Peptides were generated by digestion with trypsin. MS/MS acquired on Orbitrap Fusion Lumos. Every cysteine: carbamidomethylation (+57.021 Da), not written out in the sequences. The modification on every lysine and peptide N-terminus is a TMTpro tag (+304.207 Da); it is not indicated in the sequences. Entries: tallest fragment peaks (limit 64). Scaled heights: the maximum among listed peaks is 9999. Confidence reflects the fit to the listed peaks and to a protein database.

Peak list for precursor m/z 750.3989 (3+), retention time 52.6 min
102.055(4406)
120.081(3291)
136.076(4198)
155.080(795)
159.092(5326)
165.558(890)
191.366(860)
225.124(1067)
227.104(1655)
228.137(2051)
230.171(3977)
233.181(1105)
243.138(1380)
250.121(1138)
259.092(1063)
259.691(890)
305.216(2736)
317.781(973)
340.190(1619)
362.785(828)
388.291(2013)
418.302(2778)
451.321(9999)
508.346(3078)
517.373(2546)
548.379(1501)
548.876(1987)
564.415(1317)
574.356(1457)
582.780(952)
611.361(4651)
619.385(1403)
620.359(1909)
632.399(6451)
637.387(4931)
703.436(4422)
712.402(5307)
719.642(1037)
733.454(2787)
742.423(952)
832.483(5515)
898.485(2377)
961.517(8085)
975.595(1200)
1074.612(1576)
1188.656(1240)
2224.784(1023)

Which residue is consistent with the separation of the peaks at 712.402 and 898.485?
It works out to 186.083, which fits tryptophan (W) (residue mass 186.079).

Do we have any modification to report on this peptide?
No.

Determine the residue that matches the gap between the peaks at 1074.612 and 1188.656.
Gap of 114.044 observed, consistent with residue mass 114.043 for asparagine (N).

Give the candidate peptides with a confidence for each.
LVDAEELNYWTCK (99%)

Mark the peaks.
- y1, 451.321
- y2, 611.361
- y3, 712.402
- y4, 898.485
- b1, 418.302
- b2, 517.373
- b3, 632.399
- b4, 703.436
- b5, 832.483
- b6, 961.517
- b7, 1074.612
- b8, 1188.656
- int EL-H2O, 225.124
- int LN, 228.137
- int EL, 243.138
- int EE, 259.092
- Imm-E, 102.055
- Imm-Y, 136.076
- Imm-W, 159.092
- tag ion, 305.216

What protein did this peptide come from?
Long-chain-fatty-acid--CoA ligase 6 (Acsl6, Q91WC3), residues 491 to 503.

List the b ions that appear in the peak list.
b1, b2, b3, b4, b5, b6, b7 and b8.

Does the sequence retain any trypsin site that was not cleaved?
No site was missed.

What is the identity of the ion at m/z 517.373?
Peak at m/z 517.373, assigned b2: the first 2 residues (LV), charge 1+.